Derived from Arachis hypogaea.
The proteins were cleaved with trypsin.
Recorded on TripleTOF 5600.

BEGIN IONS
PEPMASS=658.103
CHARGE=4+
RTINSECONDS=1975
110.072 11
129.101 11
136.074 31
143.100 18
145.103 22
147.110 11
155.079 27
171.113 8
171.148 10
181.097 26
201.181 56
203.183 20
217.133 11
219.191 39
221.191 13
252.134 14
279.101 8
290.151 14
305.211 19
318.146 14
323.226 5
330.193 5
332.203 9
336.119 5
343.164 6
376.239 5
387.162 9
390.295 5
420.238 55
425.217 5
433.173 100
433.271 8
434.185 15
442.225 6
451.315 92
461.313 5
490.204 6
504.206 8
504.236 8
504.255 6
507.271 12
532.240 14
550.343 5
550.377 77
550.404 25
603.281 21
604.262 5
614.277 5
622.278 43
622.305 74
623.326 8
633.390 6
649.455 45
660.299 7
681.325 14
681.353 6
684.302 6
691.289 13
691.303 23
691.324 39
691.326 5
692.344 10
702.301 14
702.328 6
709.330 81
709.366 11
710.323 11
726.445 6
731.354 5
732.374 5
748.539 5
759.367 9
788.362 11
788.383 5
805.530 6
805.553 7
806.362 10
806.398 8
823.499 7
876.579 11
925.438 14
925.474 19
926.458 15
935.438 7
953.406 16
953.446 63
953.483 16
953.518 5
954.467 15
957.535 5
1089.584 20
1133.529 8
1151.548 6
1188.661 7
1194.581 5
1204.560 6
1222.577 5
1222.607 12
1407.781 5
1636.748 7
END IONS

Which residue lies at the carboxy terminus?
It is lysine (K).

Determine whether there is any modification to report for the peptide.
Yes, it has an iTRAQ 8-plex tag on the N-terminus and an iTRAQ 8-plex tag on K20.

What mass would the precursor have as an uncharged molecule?
Take the m/z, subtract 1.00728, multiply what remains by 4, and you get 2628.383 Da.

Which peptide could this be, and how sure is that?
[+304.2054]-DSDSPFPTAPGYDVAGVVVK[+304.2054], 99%

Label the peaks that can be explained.
y(1)+ 451.315, y(2)+ 550.377, y(3)+ 649.455, y(5)+ 805.553, y(6)+ 876.579, b(1)+ 420.238, b(2)+ 507.271, b(3)+ 622.305, b(4)+ 709.330, b(5)+ 806.398, b(6)+ 953.446, b(8)+ 1151.548, b(9)+ 1222.577, b(4)-H2O+ 691.324, b(5)-H2O+ 788.383, b(6)-H2O+ 935.438, b(8)-H2O+ 1133.529, b(9)-H2O+ 1204.560, b(13)-H2O+ 1636.748, int. PGY 318.146, int. GYD 336.119, int. PGYD 433.173, int. PGYDV 532.240, immonium Y 136.074, cleaved tag 305.211

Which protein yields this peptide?
Enoyl reductase (ER) domain-containing protein (Ahy_A05g022557, A0A445D0V9), residues 396 to 415; the same sequence is also encoded elsewhere (other genes: 1).

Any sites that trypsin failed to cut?
None present.

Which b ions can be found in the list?
b1, b2, b3, b4, b5, b6, b8 and b9.